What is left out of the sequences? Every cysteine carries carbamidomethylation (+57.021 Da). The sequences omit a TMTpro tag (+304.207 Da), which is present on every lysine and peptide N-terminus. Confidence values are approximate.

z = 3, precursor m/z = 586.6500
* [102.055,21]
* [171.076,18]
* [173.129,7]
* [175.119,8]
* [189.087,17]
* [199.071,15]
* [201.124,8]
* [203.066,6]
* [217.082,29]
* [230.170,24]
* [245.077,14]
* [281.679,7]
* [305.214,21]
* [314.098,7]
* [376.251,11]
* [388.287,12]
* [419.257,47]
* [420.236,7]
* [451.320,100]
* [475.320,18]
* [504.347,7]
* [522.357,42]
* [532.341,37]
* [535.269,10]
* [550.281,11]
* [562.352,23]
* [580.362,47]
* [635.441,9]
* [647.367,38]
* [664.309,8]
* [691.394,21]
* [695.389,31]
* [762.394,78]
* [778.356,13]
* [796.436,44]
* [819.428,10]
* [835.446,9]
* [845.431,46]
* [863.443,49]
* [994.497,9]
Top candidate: NLDDTVTDEK
Conf.: 0.99
Formula: C62[13C]14H126N14[15N]4O28
Calculated monoisotopic mass: 1756.9340 Da
Matched intensity: 74%
Cleavages seen: 9 of 9
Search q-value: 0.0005
Identified fragments:
102.055: Imm-E
173.129: TV-CO internal
189.087: DT-CO internal
199.071: DT-H2O internal
201.124: TV internal
217.082: DT internal
245.077: DE internal
281.679: y2-H2O(2+)
305.214: cleaved tag
419.257: b1
451.320: y1
504.347: a2
532.341: b2
562.352: y2-H2O
580.362: y2
647.367: b3
695.389: y3
762.394: b4
796.436: y4
835.446: a5
845.431: b5-H2O
863.443: b5

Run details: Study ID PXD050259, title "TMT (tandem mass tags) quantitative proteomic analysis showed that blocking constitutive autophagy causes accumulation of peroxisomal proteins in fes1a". Organism of origin: Arabidopsis thaliana. The protease used was trypsin. Run on Q Exactive HF, fragmented with HCD.